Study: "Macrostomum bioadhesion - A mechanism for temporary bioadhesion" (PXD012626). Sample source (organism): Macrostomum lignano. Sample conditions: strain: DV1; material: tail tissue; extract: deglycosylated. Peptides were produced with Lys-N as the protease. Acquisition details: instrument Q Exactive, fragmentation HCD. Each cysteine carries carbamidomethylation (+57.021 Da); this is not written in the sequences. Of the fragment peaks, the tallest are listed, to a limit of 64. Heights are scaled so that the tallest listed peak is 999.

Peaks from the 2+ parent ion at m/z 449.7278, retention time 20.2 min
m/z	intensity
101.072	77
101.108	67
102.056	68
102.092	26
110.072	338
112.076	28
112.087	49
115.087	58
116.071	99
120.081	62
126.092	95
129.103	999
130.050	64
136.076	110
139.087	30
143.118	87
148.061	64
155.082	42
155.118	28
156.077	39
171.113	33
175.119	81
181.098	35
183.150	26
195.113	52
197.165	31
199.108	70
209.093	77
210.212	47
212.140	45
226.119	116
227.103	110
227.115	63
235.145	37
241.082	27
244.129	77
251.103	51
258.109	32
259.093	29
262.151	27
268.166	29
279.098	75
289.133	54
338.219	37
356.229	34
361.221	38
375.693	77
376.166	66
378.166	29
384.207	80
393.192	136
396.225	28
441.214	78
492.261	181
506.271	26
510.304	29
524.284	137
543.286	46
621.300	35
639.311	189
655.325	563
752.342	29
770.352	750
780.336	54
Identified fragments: {"a1": 101.108, "immonium R-17": 112.087, "immonium Y": 136.076, "b2-18": 226.119, "b2-17": 227.103, "b2": 244.129, "y2-17": 289.133, "y3-17": 376.166, "internal DYV": 378.166, "y3": 393.192, "precursor-17^2": 441.214, "y4": 492.261, "internal YVSR": 506.271, "y5": 655.325, "y6-18": 752.342, "y6": 770.352}
First choice: KDYVSRM
Estimated confidence: secure, 99%
Other contenders: none found
Modified residues: none
Calculated mass: 897.4378 Da
Precursor mass error: +3.6 ppm
Matched intensity: 39%
Cleavages seen: 4 of 6
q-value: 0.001
Residues the ladder does not order: S5-M7